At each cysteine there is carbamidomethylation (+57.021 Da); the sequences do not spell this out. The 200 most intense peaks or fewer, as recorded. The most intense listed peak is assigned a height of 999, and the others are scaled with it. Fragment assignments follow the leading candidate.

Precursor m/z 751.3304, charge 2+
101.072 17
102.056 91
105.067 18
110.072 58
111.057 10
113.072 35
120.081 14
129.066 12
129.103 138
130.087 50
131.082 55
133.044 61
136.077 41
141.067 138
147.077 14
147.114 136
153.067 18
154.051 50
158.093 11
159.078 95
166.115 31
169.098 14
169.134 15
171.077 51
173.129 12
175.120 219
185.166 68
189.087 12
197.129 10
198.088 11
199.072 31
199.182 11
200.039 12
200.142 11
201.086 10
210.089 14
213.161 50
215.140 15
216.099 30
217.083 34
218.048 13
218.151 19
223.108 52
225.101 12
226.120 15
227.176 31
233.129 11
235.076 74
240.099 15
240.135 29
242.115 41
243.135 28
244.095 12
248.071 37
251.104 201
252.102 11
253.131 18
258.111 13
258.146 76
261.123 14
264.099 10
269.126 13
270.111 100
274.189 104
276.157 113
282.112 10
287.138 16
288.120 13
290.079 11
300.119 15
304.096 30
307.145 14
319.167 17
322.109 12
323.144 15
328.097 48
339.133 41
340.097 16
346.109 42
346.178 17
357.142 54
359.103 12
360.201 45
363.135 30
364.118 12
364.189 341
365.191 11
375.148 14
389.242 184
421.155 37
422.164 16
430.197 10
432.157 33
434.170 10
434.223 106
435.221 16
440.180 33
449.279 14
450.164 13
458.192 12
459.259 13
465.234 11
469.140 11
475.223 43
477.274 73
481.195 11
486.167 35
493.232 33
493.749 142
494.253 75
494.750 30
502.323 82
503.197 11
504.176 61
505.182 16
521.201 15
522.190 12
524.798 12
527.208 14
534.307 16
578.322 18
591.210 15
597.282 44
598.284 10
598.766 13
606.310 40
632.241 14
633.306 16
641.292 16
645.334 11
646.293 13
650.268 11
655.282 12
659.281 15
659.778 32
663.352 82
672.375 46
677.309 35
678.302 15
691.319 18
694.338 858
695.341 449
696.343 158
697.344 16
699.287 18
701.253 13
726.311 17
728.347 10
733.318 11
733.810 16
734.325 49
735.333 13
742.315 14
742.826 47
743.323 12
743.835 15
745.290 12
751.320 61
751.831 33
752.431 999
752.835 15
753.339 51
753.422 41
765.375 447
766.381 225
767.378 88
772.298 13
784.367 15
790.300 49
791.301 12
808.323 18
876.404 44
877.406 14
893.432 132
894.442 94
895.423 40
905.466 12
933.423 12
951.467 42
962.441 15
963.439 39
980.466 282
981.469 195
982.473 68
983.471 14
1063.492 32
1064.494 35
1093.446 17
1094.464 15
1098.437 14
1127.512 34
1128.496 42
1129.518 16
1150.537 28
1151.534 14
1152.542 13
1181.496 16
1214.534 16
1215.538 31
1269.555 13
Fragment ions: y1 +R at 175.120, y2 +V at 274.189, y3 +C at 434.223, y4 +Y at 597.282, y5 +P at 694.338, y6 +A at 765.375, y7 +Q at 893.432, y8 +S at 980.466, y9 +M(+15.99) at 1127.512, y10 +S at 1214.534, b2 +GT at 159.078, b3 +E at 288.120, b4 +S at 375.148, b5 +M(+15.99) at 522.190, b8 +SQA at 808.323, y1-NH3 at 158.093, y5-NH3 at 677.309, y7-NH3 at 876.404, y8-NH3 at 963.439, y10-CH4SO at 1150.537, y10-H2O 2+ at 598.766, b2-H2O at 141.067, b3-H2O at 270.111, b4-H2O at 357.142, b5-CH4SO at 458.192, b5-H2O at 504.176, b6-H2O at 591.210, b8-H2O at 790.300, a2 at 131.082, parent-H2O 2+ at 742.315, int. AP at 169.098, int. ES-CO at 189.087, int. SQ-H2O at 198.088, int. ES-H2O at 199.072, int. SQ at 216.099, int. ES at 217.083, int. PY-CO at 233.129, int. SM(+15.99) at 235.076, int. PY at 261.123, int. SQA-H2O at 269.126, int. SQA at 287.138, int. SM(+15.99)S-H2O at 304.096, int. SM(+15.99)S at 322.109, int. ESM(+15.99)-H2O at 346.109, int. M(+15.99)SQ at 363.135, int. ESM(+15.99) at 364.118, int. PYC at 421.155, int. M(+15.99)SQA at 434.170, imm(Q) at 101.072, imm(E) at 102.056, imm(C(cam)) at 133.044, imm(Y) at 136.077, b5-H2O isotope at 505.182, y4 isotope at 598.284, y5 isotope at 695.341, y5 2nd isotope at 696.343, y5 3rd isotope at 697.344, y6 isotope at 766.381, y6 2nd isotope at 767.378, b8-H2O isotope at 791.301, y7-NH3 isotope at 877.406, y7 isotope at 894.442, y8 isotope at 981.469, y8 2nd isotope at 982.473, y8 3rd isotope at 983.471, y10-CH4SO isotope at 1151.534, y10-CH4SO 2nd isotope at 1152.542
Top hit: GTESM(+15.99)SQAPYCVR
Assignment confidence: almost certain
Also possible: none close
PTMs: oxidation on M5 | Intensity explained: 49% | Bonds covered: 11 of 12 | Organism: Homo sapiens | Order not shown by the fragments: G1-T2

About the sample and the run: Organism: Homo sapiens. The sample: method: Q Exactive, LC-MS/MS. Fragmentation | HCD.